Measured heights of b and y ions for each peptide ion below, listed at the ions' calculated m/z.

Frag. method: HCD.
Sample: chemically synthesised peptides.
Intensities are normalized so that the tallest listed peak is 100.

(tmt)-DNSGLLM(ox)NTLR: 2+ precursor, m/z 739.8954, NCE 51
    175.119(78.0) <y1>
    288.203(27.0) <y2>
    345.197(51.0) <b1>
    389.251(6.0) <y3>
    459.240(20.0) <b2>
    503.294(10.0) <y4>
    546.272(27.0) <b3>
    603.294(100.0) <b4>
    716.378(61.0) <b5>
    829.462(12.0) <b6>

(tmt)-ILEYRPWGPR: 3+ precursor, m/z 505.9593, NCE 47
    175.119(50.0) <y1>
    272.172(12.0) <y2>
    306.666(9.0) <y5²⁺>
    329.193(32.0) <y3>
    343.254(100.0) <b1>
    384.717(4.0) <y6²⁺>
    452.776(8.0) <b5²⁺>
    456.338(64.0) <b2>
    466.248(28.0) <y7²⁺>
    515.273(33.0) <y4>
    585.381(70.0) <b3>
    587.312(6.0) <y9²⁺>
    612.325(88.0) <y5>
    622.853(5.0) <b8²⁺>
    671.379(3.0) <b9²⁺>
    748.444(8.0) <b4>

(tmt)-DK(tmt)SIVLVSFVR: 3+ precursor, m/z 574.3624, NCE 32
    175.119(87.0) <y1>
    274.187(5.0) <y2>
    345.197(25.0) <b1>
    351.731(22.0) <b2²⁺>
    395.247(37.0) <b3²⁺>
    421.256(4.0) <y3>
    451.789(90.0) <b4²⁺>
    501.323(94.0) <b5²⁺>
    508.288(21.0) <y4>
    557.865(100.0) <b6²⁺>
    607.400(70.0) <b7²⁺>
    650.916(92.0) <b8²⁺>
    688.945(59.0) <y10²⁺>
    720.440(38.0) <y6>
    724.450(26.0) <b9²⁺>
    773.984(33.0) <b10²⁺>
    789.487(3.0) <b3>
    819.509(47.0) <y7>
    902.571(4.0) <b4>
    932.593(8.0) <y8>
    1001.640(4.0) <b5>
    1019.625(14.0) <y9>
    1114.724(3.0) <b6>
    1300.824(2.0) <b8>

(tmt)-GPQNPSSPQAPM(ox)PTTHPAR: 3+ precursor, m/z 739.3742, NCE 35
    175.119(14.0) <y1>
    240.638(1.0) <y4²⁺>
    287.192(6.0) <b1>
    343.209(16.0) <y3>
    390.212(12.0) <y7²⁺>
    463.729(5.0) <y8²⁺>
    480.268(16.0) <y4>
    547.774(6.0) <y10²⁺>
    581.315(9.0) <y5>
    626.346(100.0) <b4>
    660.330(6.0) <y12²⁺>
    682.363(5.0) <y6>
    723.399(4.0) <b5>
    779.416(90.0) <y7>
    810.431(25.0) <b6>
    897.463(62.0) <b7>
    926.451(5.0) <y8>
    1023.504(39.0) <y9>
    1094.541(13.0) <y10>
    1122.574(17.0) <b9>
    1193.611(19.0) <b10>
    1222.600(2.0) <y11>
    1319.652(7.0) <y12>

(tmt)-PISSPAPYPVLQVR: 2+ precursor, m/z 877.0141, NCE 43
    175.119(100.0) <y1>
    274.187(21.0) <y2>
    440.307(93.0) <b2>
    527.339(83.0) <b3>
    570.332(20.0) <y10²⁺>
    614.371(76.0) <b4>
    711.451(37.0) <y6>
    782.461(81.0) <b6>
    874.515(6.0) <y7>
    879.514(7.0) <b7>
    971.567(26.0) <y8>
    1042.604(35.0) <y9>
    1139.657(48.0) <y10>
    1226.689(14.0) <y11>
    1313.721(16.0) <y12>
    1426.805(3.0) <y13>

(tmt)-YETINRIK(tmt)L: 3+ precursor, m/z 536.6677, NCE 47
    132.102(5.1) <y1>
    379.776(2.6) <y4²⁺>
    393.234(53.9) <b1>
    436.798(5.1) <y5²⁺>
    489.360(97.4) <y2>
    493.340(2.6) <y6²⁺>
    503.780(12.8) <b6²⁺>
    522.276(100.0) <b2>
    543.863(10.3) <y7²⁺>
    602.444(30.8) <y3>
    608.385(5.1) <y8²⁺>
    623.324(92.3) <b3>
    736.408(15.4) <b4>
    850.451(12.8) <b5>
    872.588(2.6) <y5>
    1215.762(2.6) <y8>

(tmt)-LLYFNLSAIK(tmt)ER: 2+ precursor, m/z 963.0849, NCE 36
    175.119(38.0) <y1>
    343.254(100.0) <b1>
    456.338(79.0) <b2>
    619.402(71.0) <b3>
    766.470(26.0) <b4>
    811.508(8.0) <b10²⁺>
    876.029(8.0) <b11²⁺>
    880.513(28.0) <b5>
    932.573(26.0) <y6>
    993.597(16.0) <b6>
    1045.657(14.0) <y7>
    1151.666(11.0) <b8>
    1159.700(34.0) <y8>
    1306.768(51.0) <y9>
    1469.831(52.0) <y10>
    1582.915(40.0) <y11>

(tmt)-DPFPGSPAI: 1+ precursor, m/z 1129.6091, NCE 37
    203.139(3.0) <y2>
    300.192(28.0) <y3>
    345.197(100.0) <b1>
    387.224(5.0) <y4>
    442.250(29.0) <b2>
    541.298(17.0) <y6>
    589.318(41.0) <b3>
    686.371(3.0) <b4>
    688.366(2.0) <y7>
    743.393(11.0) <b5>
    785.419(2.0) <y8>
    830.425(9.0) <b6>
    998.514(1.0) <b8>

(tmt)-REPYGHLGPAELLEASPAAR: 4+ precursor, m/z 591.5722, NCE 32
    175.119(7.0) <y1>
    207.627(9.0) <y4²⁺>
    251.143(4.0) <y5²⁺>
    258.161(1.0) <b2²⁺>
    317.193(3.0) <y3>
    380.543(5.0) <b8³⁺>
    412.894(2.0) <b9³⁺>
    414.246(28.0) <y4>
    436.573(15.0) <b10³⁺>
    479.588(87.0) <b11³⁺>
    485.259(10.0) <b6²⁺>
    501.278(28.0) <y5>
    511.279(3.0) <y15³⁺>
    515.314(2.0) <b2>
    517.282(47.0) <b12³⁺>
    541.801(8.0) <b7²⁺>
    554.977(3.0) <b13³⁺>
    564.306(1.0) <y11²⁺>
    570.312(34.0) <b8²⁺>
    572.315(49.0) <y6>
    597.991(7.0) <b14³⁺>
    618.838(2.0) <b9²⁺>
    654.357(14.0) <b10²⁺>
    701.358(55.0) <y7>
    718.878(100.0) <b11²⁺>
    766.415(2.0) <y15²⁺>
    775.430(58.0) <b4>
    814.442(16.0) <y8>
    831.962(12.0) <b13²⁺>
    832.451(9.0) <b5>
    896.483(6.0) <b14²⁺>
    927.526(3.0) <y9>

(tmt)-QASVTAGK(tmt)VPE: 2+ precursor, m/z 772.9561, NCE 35
    245.113(9.0) <y2>
    358.229(33.0) <b1>
    429.266(17.0) <b2>
    516.298(17.0) <b3>
    601.369(100.0) <b8²⁺>
    615.366(14.0) <b4>
    650.903(93.0) <b9²⁺>
    701.440(4.0) <y4>
    716.414(10.0) <b5>
    758.461(11.0) <y5>
    787.451(11.0) <b6>
    829.498(7.0) <y6>
    930.546(12.0) <y7>
    1116.646(10.0) <y9>
    1187.683(10.0) <y10>
    1201.730(4.0) <b8>
    1300.799(3.0) <b9>

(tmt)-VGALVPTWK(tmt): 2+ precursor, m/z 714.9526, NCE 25
    329.239(29.0) <b1>
    376.276(14.0) <y1>
    380.731(1.0) <y4²⁺>
    386.260(7.0) <b2>
    457.297(19.0) <b3>
    562.355(6.0) <y2>
    570.381(34.0) <b4>
    669.450(94.0) <b5>
    760.456(100.0) <y4>
    859.524(15.0) <y5>
    972.608(7.0) <y6>
    1043.645(3.0) <y7>
    1053.629(2.0) <b8>
    1100.667(16.0) <y8>

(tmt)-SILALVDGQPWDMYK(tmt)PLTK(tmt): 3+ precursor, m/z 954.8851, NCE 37
    317.202(29.0) <b1>
    376.276(21.0) <y1>
    430.286(36.0) <b2>
    477.323(17.0) <y2>
    522.863(12.0) <y5²⁺>
    543.370(48.0) <b3>
    590.407(6.0) <y3>
    604.394(9.0) <y6²⁺>
    614.407(69.0) <b4>
    669.915(53.0) <y7²⁺>
    687.460(100.0) <y4>
    727.492(58.0) <b5>
    820.468(2.0) <y9²⁺>
    826.560(28.0) <b6>
    868.994(55.0) <y10²⁺>
    933.023(2.0) <y11²⁺>
    941.587(38.0) <b7>
    961.534(21.0) <y12²⁺>
    998.608(11.0) <b8>
    1019.048(8.0) <y13²⁺>
    1044.718(15.0) <y5>
    1068.582(7.0) <y14²⁺>
    1088.597(12.0) <b15²⁺>
    1125.124(5.0) <y15²⁺>
    1126.667(28.0) <b9>
    1160.642(6.0) <y16²⁺>
    1217.184(4.0) <y17²⁺>
    1244.190(2.0) <b18²⁺>
    1338.822(6.0) <y7>
    1453.849(7.0) <y8>
    1524.826(5.0) <b12>
    1639.928(2.0) <y9>
    1655.866(1.0) <b13>
    1736.981(9.0) <y10>

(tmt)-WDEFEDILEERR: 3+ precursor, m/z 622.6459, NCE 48
    166.114(27.0) <y2²⁺>
    175.119(100.0) <y1>
    230.635(16.0) <y3²⁺>
    295.156(2.0) <y4²⁺>
    331.220(8.0) <y2>
    351.698(8.0) <y5²⁺>
    408.240(13.0) <y6²⁺>
    416.250(15.0) <b1>
    460.263(4.0) <y3>
    465.754(2.0) <y7²⁺>
    530.275(5.0) <y8²⁺>
    531.276(61.0) <b2>
    589.305(3.0) <y4>
    660.319(36.0) <b3>
    668.331(2.0) <y10²⁺>
    702.389(3.0) <y5>
    807.387(8.0) <b4>
    936.430(3.0) <b5>
    1051.457(10.0) <b6>